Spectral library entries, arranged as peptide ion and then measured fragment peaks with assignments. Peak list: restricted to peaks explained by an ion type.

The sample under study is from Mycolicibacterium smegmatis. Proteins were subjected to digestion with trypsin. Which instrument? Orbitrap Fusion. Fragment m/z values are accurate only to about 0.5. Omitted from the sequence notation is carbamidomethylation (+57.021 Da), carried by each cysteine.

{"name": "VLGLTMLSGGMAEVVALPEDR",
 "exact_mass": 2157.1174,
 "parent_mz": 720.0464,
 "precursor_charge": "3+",
 "ions": [[157.11, 10, "y1-H2O"], [175.09, 52, "y1"], [185.15, 25, "a2"], [213.21, 16, "b2"], [258.71, 19, "y4 2+"], [270.18, 31, "b3"], [290.16, 27, "y2"], [315.16, 11, "y5 2+"], [355.27, 13, "a4"], [383.27, 10, "b4"], [484.29, 9, "b5"], [499.27, 32, "y4-NH3"], [500.27, 13, "y4-NH3 M+1"], [516.28, 100, "y4"], [629.35, 47, "y5"], [700.41, 74, "y6"], [710.54, 12, "b7-H2O"], [728.56, 12, "b7"], [799.48, 57, "y7"], [898.62, 25, "y8"], [899.51, 14, "y8 M+1"], [929.53, 14, "b10"], [973.73, 11, "y19 2+"], [1027.53, 11, "y9"]]}
Estimated confidence: 99%

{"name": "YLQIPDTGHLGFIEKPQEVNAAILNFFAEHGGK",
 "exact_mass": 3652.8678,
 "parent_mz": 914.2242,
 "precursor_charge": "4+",
 "ions": [[129.12, 16, "y1-H2O"], [136.10, 68, "Y immonium"], [249.20, 84, "a2"], [261.19, 19, "y3"], [277.16, 42, "b2"], [398.24, 29, "y4"], [399.27, 10, "y4 M+1"], [405.22, 100, "b3"], [406.29, 20, "b3 M+1"], [518.37, 12, "b4"], [527.39, 13, "y5"], [560.40, 9, "y10 2+"], [745.39, 24, "y7"], [746.43, 12, "y7 M+1"], [892.43, 23, "y8"], [893.39, 11, "y8 M+1"], [1006.46, 31, "y9"], [1046.69, 75, "y29 3+"], [1119.57, 27, "y10"], [1195.67, 11, "b11"], [1230.25, 9, "y22 2+"], [1232.67, 13, "y11"], [1303.64, 10, "y12"], [1304.69, 9, "y12 M+1"]]}
Estimated confidence: 99%

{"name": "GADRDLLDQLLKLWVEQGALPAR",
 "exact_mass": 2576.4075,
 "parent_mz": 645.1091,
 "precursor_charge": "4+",
 "ions": [[129.05, 58, "b2"], [159.06, 22, "W immonium"], [172.08, 10, "y3 2+"], [175.14, 40, "y1"], [244.11, 22, "b3"], [258.12, 10, "b5 2+"], [326.19, 27, "y3-NH3"], [343.24, 83, "y3"], [400.22, 10, "b4"], [456.30, 35, "y4"], [457.34, 15, "y4 M+1"], [515.29, 17, "b5"], [527.33, 38, "y5"], [528.40, 12, "y5 M+1"], [584.36, 100, "y6"], [585.27, 18, "y6 M+1"], [628.27, 22, "b6"], [695.40, 24, "y7-NH3"], [696.45, 10, "y7-NH3 M+1"], [712.51, 21, "y7"], [717.48, 18, "b13-H2O 2+"], [726.61, 33, "b13 2+"], [741.35, 21, "b7 or y13 2+"], [797.45, 8, "y14 2+"], [819.59, 10, "b14 2+"], [841.41, 13, "y8"], [856.39, 49, "b8"], [857.38, 14, "b8 M+1"], [984.53, 27, "b9"], [985.49, 11, "b9 M+1"], [1069.55, 10, "a10"], [1097.59, 20, "b10"], [1098.60, 13, "b10 M+1"], [1210.71, 37, "b11"], [1211.71, 17, "b11 M+1"]]}
Estimated confidence: 99%

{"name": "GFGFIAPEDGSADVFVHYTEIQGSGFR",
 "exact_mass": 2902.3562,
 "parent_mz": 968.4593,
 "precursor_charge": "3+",
 "ions": [[120.24, 35, "F immonium"], [175.21, 16, "y1"], [177.11, 84, "a2"], [205.11, 56, "b2"], [262.16, 100, "b3"], [409.13, 29, "b4"], [494.34, 35, "a5"], [523.31, 34, "y5"], [565.30, 21, "a6"], [575.29, 21, "b6-H2O or b12 2+"], [651.45, 22, "y6"], [764.40, 23, "y7"], [771.21, 25, "y13 2+ or y21 3+"], [820.56, 22, "y14 2+"], [985.76, 16, "y18 2+"], [994.47, 37, "y9"], [1157.59, 99, "y10"], [1158.59, 56, "y10 M+1"], [1294.67, 40, "y11"]]}
Estimated confidence: 99%